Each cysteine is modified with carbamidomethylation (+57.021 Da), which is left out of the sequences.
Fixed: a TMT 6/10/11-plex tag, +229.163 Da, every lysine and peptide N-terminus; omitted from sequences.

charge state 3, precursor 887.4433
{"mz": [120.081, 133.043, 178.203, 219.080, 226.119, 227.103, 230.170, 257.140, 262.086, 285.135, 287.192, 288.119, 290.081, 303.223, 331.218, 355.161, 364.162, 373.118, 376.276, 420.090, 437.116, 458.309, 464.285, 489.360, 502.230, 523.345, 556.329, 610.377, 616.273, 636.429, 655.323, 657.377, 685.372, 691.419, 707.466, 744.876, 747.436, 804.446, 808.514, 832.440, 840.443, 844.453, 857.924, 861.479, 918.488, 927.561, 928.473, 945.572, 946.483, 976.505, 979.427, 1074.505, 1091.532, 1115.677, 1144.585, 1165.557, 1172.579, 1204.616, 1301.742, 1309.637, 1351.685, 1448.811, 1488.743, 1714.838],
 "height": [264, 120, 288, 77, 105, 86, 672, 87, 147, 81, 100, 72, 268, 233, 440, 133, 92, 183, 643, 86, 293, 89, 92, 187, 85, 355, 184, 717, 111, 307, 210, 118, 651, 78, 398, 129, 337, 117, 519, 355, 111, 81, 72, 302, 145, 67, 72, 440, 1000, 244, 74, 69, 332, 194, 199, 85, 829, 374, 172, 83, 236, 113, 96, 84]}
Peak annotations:
immonium F: 120.081
internal PQ: 226.119
internal PE: 227.103
cleaved tag: 230.170
internal HF-CO: 257.140
internal HF: 285.135
a(1): 303.223
b(1): 331.218
internal PQE: 355.161
internal PEH: 364.162
y(1): 376.276
internal PQEF: 502.230
y(2): 523.345
b(3): 556.329
y(3): 610.377
internal PQEFN: 616.273
b(9) 2+: 655.323
a(4): 657.377
b(4): 685.372
y(10) 2+: 744.876
y(4): 747.436
a(5): 804.446
b(5): 832.440
y(5)-NH3: 844.453
y(12) 2+: 857.924
y(5): 861.479
a(6): 918.488
b(6)-H2O: 928.473
b(6): 946.483
y(6): 976.505
y(7)-NH3: 1074.505
y(7): 1091.532
a(8): 1144.585
y(17) 2+: 1165.557
b(8): 1172.579
y(8): 1204.616
b(9): 1309.637
y(9): 1351.685
y(10): 1488.743
y(12): 1714.838
Top candidate: TPQEFNPEHFLDDNHSFK
Match probability: 99%
Mods: only the fixed ones; Monoisotopic mass: 2659.3073 Da; Error: +0.3 ppm; Intensity explained: 70%; Species: Mus musculus; Observed mass: 2659.308 Da; Order not fixed by the main ion series: P2-Q3, P7-E8

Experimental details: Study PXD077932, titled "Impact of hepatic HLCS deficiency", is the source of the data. The material is from Mus musculus. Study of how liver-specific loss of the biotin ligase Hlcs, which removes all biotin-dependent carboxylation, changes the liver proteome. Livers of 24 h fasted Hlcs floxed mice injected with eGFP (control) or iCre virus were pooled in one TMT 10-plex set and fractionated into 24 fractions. Experimental condition: run type: fraction series; material: liver; genotype: Hlcs floxed; time: 24 h fasted; tmt mix: eGFP-injected control and iCre-injected Hlcs liver knockout; fraction: 1. Peptides were produced with trypsin as the protease. Spectra were recorded on Orbitrap Fusion Lumos using HCD fragmentation.